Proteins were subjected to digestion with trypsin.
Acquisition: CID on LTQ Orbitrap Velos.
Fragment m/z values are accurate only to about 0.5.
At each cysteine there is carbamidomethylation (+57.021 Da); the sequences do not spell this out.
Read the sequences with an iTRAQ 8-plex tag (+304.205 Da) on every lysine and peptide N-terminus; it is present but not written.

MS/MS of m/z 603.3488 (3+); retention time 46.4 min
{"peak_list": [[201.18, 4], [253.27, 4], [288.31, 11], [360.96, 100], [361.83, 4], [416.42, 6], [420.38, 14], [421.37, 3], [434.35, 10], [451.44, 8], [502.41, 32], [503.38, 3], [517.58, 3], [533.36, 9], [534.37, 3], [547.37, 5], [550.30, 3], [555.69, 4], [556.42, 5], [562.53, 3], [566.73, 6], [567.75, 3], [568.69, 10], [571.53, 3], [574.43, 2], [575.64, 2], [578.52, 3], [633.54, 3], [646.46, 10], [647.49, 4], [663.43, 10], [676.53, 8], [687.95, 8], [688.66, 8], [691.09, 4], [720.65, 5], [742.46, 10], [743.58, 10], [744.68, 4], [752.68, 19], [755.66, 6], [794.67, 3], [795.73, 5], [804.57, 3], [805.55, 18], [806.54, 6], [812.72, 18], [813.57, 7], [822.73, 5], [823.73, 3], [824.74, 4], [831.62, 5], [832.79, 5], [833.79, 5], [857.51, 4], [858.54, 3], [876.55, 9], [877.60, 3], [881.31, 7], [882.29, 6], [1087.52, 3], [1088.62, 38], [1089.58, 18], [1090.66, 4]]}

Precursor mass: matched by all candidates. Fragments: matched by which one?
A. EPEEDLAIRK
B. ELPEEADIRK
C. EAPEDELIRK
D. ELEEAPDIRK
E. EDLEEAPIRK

The answer is ELEEAPDIRK, option D. b and y ion matches: 7 for A, 7 for B, 7 for C, 12 for D and 6 for E.

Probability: 0.99
Ion assignments: {"360.96": "y3++", "434.35": "b1", "451.44": "y1", "502.41": "y6++", "547.37": "b2", "676.53": "b3", "687.95": "y9++", "720.65": "y3", "805.55": "b4", "806.54": "b4 13C", "876.55": "b5", "877.60": "b5 13C", "1088.62": "b7", "1089.58": "b7 13C"}